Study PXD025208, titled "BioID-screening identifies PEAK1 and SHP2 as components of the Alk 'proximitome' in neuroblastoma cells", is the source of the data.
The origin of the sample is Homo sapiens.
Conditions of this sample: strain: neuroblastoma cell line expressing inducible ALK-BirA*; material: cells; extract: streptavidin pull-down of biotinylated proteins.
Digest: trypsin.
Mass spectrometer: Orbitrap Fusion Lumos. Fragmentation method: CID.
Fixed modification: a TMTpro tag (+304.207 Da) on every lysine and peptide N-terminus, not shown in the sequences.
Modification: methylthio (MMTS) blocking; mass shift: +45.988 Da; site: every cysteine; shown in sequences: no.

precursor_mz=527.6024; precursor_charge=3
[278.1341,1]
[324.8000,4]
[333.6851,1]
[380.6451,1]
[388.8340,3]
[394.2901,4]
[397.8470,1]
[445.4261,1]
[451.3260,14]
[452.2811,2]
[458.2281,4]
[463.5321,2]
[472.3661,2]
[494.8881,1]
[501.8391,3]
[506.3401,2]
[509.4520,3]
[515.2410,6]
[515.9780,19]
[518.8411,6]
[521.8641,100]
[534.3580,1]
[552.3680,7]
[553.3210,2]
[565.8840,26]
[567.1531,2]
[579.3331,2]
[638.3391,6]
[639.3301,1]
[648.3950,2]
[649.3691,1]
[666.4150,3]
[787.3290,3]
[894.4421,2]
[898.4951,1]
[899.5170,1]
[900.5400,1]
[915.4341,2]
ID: CIACQNTK (very strong, 99%)
Modified residues: only the fixed ones
Molecular formula: C52[13C]14H115N13[15N]4O18S4
Error: +0.9 ppm
Backbone bonds with an ion: 5 of 7
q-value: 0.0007
Source protein: E3 SUMO-protein ligase RanBP2 (RANBP2, P49792)
Measured neutral mass: 1579.785 Da
Residues the ladder does not order: C1-A3
Fragment annotation: 451.33: y1, 534.36: y2-18, 552.37: y2, 638.34: b3, 648.40: y3-18, 649.37: y3-17, 666.42: y3, 787.33: b4